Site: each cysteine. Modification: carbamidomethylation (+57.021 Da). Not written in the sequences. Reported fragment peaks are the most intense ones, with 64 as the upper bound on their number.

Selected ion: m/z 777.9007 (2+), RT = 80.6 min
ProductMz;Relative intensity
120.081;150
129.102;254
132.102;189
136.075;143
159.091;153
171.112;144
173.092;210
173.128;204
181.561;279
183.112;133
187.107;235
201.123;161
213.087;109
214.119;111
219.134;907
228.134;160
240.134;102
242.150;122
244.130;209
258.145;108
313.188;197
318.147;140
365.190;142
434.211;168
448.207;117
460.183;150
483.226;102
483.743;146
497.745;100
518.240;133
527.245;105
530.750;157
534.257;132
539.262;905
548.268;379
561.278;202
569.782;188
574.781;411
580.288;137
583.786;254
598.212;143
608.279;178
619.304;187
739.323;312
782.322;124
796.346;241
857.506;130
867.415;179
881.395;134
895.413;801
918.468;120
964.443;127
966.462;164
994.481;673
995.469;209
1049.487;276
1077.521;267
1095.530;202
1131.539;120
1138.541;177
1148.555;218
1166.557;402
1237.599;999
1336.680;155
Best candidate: LNDQHMGVVTAAVSL, probability 99%
Mods: none; Formula: C66H111N19O22S; Monoisotopic mass: 1553.7872 Da; Precursor mass error: -0.2 ppm; Intensity explained: 65%; Bond coverage: 11 of 14; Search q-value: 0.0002; Taxon: Homo sapiens; Observed mass: 1553.787 Da; Order taken from the database: L1-N2, D3-H5
Fragment assignments: 132.102 [y1], 171.112 [int. AV], 173.092 [int. TA], 187.107 [int. VS], 201.123 [y2-H2O], 219.134 [y2], 228.134 [b2], 240.134 [int. AVS-H2O], 242.150 [int. AAV], 244.130 [int. TAA], 258.145 [int. AVS], 448.207 [b8(2+)], 497.745 [b9(2+)], 539.262 [b10-H2O(2+)], 548.268 [b10(2+)], 574.781 [b11-H2O(2+)], 580.288 [a5], 583.786 [b11(2+)], 608.279 [b5], 619.304 [b12(2+)], 739.323 [b6], 796.346 [b7], 867.415 [a8], 895.413 [b8], 994.481 [b9], 1077.521 [b10-H2O], 1095.530 [b10], 1148.555 [b11-H2O], 1166.557 [b11], 1237.599 [b12], 1336.680 [b13]

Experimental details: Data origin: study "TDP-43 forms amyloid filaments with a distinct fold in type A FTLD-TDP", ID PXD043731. Species sampled: Homo sapiens. Protease used: chymotrypsin. Instrument and fragmentation method: Orbitrap Eclipse, HCD.